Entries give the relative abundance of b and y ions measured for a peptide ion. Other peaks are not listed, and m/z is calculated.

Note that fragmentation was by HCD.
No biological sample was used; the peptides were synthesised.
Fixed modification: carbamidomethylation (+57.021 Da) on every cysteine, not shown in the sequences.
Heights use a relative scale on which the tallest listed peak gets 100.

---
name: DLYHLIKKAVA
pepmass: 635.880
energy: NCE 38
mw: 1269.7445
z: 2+
productMz: [189.123, 229.118, 388.255, 440.292, 516.350, 521.824, 529.241, 541.821, 591.356, 629.434, 642.325, 742.519, 755.409, 879.577, 1011.599]
relInt: [39, 57, 32, 45, 22, 17, 91, 51, 26, 25, 100, 17, 38, 14, 16]
ann: ["y(2)", "b(2)", "y(4)", "y(8)++", "y(5)", "y(9)++", "b(4)", "b(9)++", "b(10)++", "y(6)", "b(5)", "y(7)", "b(6)", "y(8)", "b(8)"]

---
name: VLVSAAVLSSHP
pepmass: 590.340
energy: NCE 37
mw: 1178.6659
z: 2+
productMz: [116.071, 213.160, 253.130, 312.228, 340.162, 399.260, 427.194, 540.278, 639.346, 710.383, 781.420, 868.452, 967.521]
relInt: [4, 100, 20, 5, 8, 2, 17, 15, 8, 9, 7, 17, 9]
ann: ["y(1)", "b(2)", "y(2)", "b(3)", "y(3)", "b(4)", "y(4)", "y(5)", "y(6)", "y(7)", "y(8)", "y(9)", "y(10)"]

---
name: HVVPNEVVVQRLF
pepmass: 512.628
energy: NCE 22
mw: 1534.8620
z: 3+
productMz: [166.086, 274.153, 279.170, 282.169, 331.703, 336.203, 338.674, 381.237, 388.208, 430.771, 433.256, 435.271, 437.743, 487.277, 547.299, 563.330, 629.357, 662.398, 676.341, 685.899, 761.467, 775.410, 860.535, 874.478]
relInt: [45, 4, 4, 2, 18, 14, 47, 21, 56, 6, 2, 13, 25, 7, 15, 47, 13, 81, 100, 38, 98, 45, 8, 15]
ann: ["y(1)", "b(5)++", "y(2)", "y(4)++", "y(5)++", "b(3)", "b(6)++", "y(6)++", "b(7)++", "y(7)++", "b(4)", "y(3)", "b(8)++", "b(9)++", "b(5)", "y(4)", "b(11)++", "y(5)", "b(6)", "b(12)++", "y(6)", "b(7)", "y(7)", "b(8)"]

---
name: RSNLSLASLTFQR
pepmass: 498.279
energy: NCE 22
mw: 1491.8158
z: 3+
productMz: [175.119, 276.150, 279.653, 303.178, 332.692, 336.195, 358.183, 371.714, 376.208, 411.727, 415.230, 450.246, 468.269, 471.267, 471.772, 522.296, 551.294, 558.299, 664.378, 671.383, 742.421, 751.410, 822.447, 829.453, 935.531, 942.537]
relInt: [5, 7, 7, 8, 8, 12, 3, 26, 7, 7, 16, 41, 2, 10, 3, 17, 100, 29, 25, 51, 25, 48, 20, 18, 3, 5]
ann: ["y(1)", "y(4)++", "b(5)++", "y(2)", "y(5)++", "b(6)++", "b(3)", "b(7)++", "y(6)++", "y(7)++", "b(8)++", "y(3)", "y(8)++", "b(4)", "b(9)++", "b(10)++", "y(4)", "b(5)", "y(5)", "b(6)", "b(7)", "y(6)", "y(7)", "b(8)", "y(8)", "b(9)"]

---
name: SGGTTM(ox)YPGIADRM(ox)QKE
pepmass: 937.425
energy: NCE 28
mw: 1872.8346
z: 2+
productMz: [276.155, 551.213, 707.350, 714.276, 735.839, 786.363, 822.377, 863.898, 865.398, 893.415, 981.435, 1063.520, 1160.573, 1323.636]
relInt: [14, 14, 21, 29, 7, 14, 7, 14, 14, 21, 14, 7, 100, 21]
ann: ["y(2)", "b(6)", "y(5)", "b(7)", "y(12)++", "y(13)++", "y(6)", "b(16)++", "y(15)++", "y(7)", "b(10)", "y(9)", "y(10)", "y(11)"]

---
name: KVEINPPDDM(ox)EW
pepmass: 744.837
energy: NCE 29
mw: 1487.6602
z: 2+
productMz: [205.097, 228.171, 334.140, 357.213, 470.297, 481.175, 504.753, 578.271, 584.340, 642.792, 681.393, 778.446, 808.282, 893.473, 905.335, 1008.500, 1019.378, 1155.535, 1284.578]
relInt: [22, 3, 5, 6, 17, 3, 2, 2, 36, 1, 10, 1, 13, 5, 100, 11, 6, 8, 15]
ann: ["y(1)", "b(2)", "y(2)", "b(3)", "b(4)", "y(3)", "b(9)++", "b(10)++", "b(5)", "b(11)++", "b(6)", "b(7)", "y(6)", "b(8)", "y(7)", "b(9)", "y(8)", "b(10)", "b(11)"]

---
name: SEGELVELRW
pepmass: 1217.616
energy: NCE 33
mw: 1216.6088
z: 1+
productMz: [205.097, 217.082, 274.103, 361.198, 403.146, 474.282, 516.230, 603.325, 615.298, 702.393, 744.341, 815.477, 857.425, 944.520, 1001.541, 1013.526, 1130.584]
relInt: [6, 20, 18, 18, 58, 100, 37, 11, 19, 8, 16, 67, 6, 4, 80, 36, 3]
ann: ["y(1)", "b(2)", "b(3)", "y(2)", "b(4)", "y(3)", "b(5)", "y(4)", "b(6)", "y(5)", "b(7)", "y(6)", "b(8)", "y(7)", "y(8)", "b(9)", "y(9)"]

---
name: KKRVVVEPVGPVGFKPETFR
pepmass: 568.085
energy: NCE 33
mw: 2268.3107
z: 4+
productMz: [129.102, 175.119, 256.687, 306.221, 322.187, 325.169, 355.755, 389.216, 393.217, 412.224, 413.298, 420.277, 423.235, 462.751, 468.803, 477.598, 491.261, 512.367, 518.337, 540.795, 546.848, 552.278, 589.322, 611.435, 617.833, 644.909, 649.330, 667.367, 671.714, 673.419, 710.504, 714.413, 715.893, 746.954, 777.425, 780.414, 839.546, 924.494, 981.515, 1035.667, 1080.584, 1092.689, 1177.636, 1234.658]
relInt: [73, 12, 1, 6, 2, 16, 16, 8, 9, 1, 1, 48, 9, 1, 34, 27, 19, 1, 12, 10, 23, 5, 33, 8, 100, 4, 79, 23, 1, 10, 9, 4, 54, 5, 10, 4, 25, 5, 13, 3, 2, 3, 1, 2]
ann: ["b(2)++", "y(1)", "b(4)++", "b(5)++", "y(2)", "y(5)++", "b(6)++", "y(6)++", "y(10)+++", "y(11)+++", "b(3)", "b(7)++", "y(3)", "y(7)++", "b(8)++", "y(13)+++", "y(8)++", "b(4)", "b(9)++", "y(9)++", "b(10)++", "y(4)", "y(10)++", "b(5)", "y(11)++", "b(12)++", "y(5)", "y(12)++", "y(18)+++", "b(13)++", "b(6)", "y(19)+++", "y(13)++", "b(14)++", "y(6)", "y(14)++", "b(7)", "y(7)", "y(8)", "b(9)", "y(9)", "b(10)", "y(10)", "y(11)"]

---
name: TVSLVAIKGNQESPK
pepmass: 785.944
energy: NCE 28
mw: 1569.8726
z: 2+
productMz: [147.113, 201.123, 244.166, 288.155, 331.198, 401.239, 444.233, 460.240, 500.308, 500.775, 536.293, 571.345, 585.828, 588.299, 642.370, 684.429, 685.886, 702.342, 735.420, 759.363, 869.545, 887.458, 1000.542, 1071.579, 1111.647, 1170.648, 1240.690, 1283.732, 1327.722, 1370.764]
relInt: [5, 34, 49, 28, 24, 31, 3, 5, 19, 2, 11, 22, 19, 3, 18, 10, 80, 6, 6, 78, 4, 68, 46, 100, 2, 35, 4, 6, 11, 21]
ann: ["y(1)", "b(2)", "y(2)", "b(3)", "y(3)", "b(4)", "y(8)++", "y(4)", "b(5)", "y(9)++", "y(10)++", "b(6)", "y(11)++", "y(5)", "y(12)++", "b(7)", "y(13)++", "y(6)", "y(14)++", "y(7)", "b(9)", "y(8)", "y(9)", "y(10)", "b(11)", "y(11)", "b(12)", "y(12)", "b(13)", "y(13)"]

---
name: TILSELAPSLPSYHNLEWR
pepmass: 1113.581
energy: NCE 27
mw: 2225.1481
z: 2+
productMz: [175.119, 215.139, 328.223, 361.198, 544.298, 657.382, 728.419, 749.875, 785.394, 854.427, 949.973, 1006.515, 1201.575, 1314.659, 1498.744, 1569.781]
relInt: [7, 11, 4, 8, 10, 11, 13, 12, 6, 7, 4, 6, 43, 4, 100, 24]
ann: ["y(1)", "b(2)", "b(3)", "y(2)", "b(5)", "b(6)", "b(7)", "y(12)++", "y(13)++", "y(6)", "y(16)++", "y(17)++", "y(9)", "y(10)", "y(12)", "y(13)"]

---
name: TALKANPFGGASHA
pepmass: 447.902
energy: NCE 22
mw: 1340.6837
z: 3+
productMz: [173.092, 227.114, 250.117, 286.176, 300.179, 314.146, 348.706, 372.177, 385.183, 422.240, 442.204, 499.226, 528.765, 585.307, 599.351, 620.825, 646.294, 696.404, 743.347]
relInt: [18, 6, 3, 2, 2, 4, 32, 17, 2, 2, 13, 100, 4, 35, 55, 6, 8, 3, 4]
ann: ["b(2)", "y(2)", "y(6)++", "b(3)", "b(6)++", "y(3)", "b(7)++", "y(8)++", "y(4)", "b(8)++", "y(5)", "y(6)", "y(11)++", "y(12)++", "b(6)", "y(13)++", "y(7)", "b(7)", "y(8)"]